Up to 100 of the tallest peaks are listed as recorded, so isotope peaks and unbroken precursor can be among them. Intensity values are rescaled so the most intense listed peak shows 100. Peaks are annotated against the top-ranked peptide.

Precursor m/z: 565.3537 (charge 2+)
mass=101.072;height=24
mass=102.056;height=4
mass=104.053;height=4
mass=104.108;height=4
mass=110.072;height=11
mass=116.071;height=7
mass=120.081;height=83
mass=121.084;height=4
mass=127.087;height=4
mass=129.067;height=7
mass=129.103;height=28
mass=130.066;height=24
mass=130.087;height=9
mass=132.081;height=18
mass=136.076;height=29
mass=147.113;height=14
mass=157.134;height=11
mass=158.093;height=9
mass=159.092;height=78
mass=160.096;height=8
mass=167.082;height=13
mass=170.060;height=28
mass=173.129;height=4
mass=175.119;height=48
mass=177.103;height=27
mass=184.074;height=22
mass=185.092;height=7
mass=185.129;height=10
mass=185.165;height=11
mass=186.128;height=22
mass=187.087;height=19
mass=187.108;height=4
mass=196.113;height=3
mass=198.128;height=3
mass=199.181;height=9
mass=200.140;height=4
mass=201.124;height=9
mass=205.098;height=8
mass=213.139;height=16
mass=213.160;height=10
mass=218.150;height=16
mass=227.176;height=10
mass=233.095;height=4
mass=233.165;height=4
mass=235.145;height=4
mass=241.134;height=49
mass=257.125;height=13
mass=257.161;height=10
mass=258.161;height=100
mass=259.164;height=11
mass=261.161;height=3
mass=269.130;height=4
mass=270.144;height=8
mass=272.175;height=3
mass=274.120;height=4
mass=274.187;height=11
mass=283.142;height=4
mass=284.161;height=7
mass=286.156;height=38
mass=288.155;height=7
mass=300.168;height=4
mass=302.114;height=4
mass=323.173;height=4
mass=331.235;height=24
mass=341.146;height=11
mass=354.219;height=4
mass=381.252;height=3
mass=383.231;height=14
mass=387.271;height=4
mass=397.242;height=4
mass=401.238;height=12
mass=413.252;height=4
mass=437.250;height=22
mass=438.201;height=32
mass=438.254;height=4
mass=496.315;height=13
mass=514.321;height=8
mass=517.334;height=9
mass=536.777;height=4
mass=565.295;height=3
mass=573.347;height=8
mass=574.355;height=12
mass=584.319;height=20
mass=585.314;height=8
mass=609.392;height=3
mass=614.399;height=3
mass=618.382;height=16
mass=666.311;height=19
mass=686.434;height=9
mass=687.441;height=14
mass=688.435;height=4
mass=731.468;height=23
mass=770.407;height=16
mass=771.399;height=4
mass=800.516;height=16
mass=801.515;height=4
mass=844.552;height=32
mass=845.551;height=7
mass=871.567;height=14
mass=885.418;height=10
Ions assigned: y1 147.11, y2 218.15, y3 331.24, y5 517.33, y6 618.38, y7 731.47, y8 844.55, b2 286.16, y1-H2O 129.10, y1-NH3 130.09, y2-H2O 200.14, y2-NH3 201.12, a2 258.16, internal TSV-H2O 270.14, internal TSV 288.16, internal LTSV 401.24, imm W 159.09, imm W isotope 160.10, a2 isotope 259.16, y8 isotope 845.55
Best match: WVILTSVLAK
Match probability: 0.99
Mods: none
Chemical formula: C55H92N12O13
Theoretical neutral mass: 1128.6907 Da
Precursor mass error: +1.9 ppm
Share of listed intensity explained: 32%
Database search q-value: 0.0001
Protein's organism: Neurospora crassa
Neutral mass: 1128.693 Da
Residues the ladder does not order: W1-V2, S6-V7

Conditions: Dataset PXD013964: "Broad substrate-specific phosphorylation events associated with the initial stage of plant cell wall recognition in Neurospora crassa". Sample source (organism): Neurospora crassa. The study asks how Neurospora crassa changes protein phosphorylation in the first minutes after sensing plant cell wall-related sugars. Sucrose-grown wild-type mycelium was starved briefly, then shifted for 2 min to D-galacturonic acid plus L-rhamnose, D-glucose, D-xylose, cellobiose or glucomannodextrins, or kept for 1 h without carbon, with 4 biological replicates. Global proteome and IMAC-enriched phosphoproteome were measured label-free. The digest was prepared with trypsin. The data come from Q Exactive.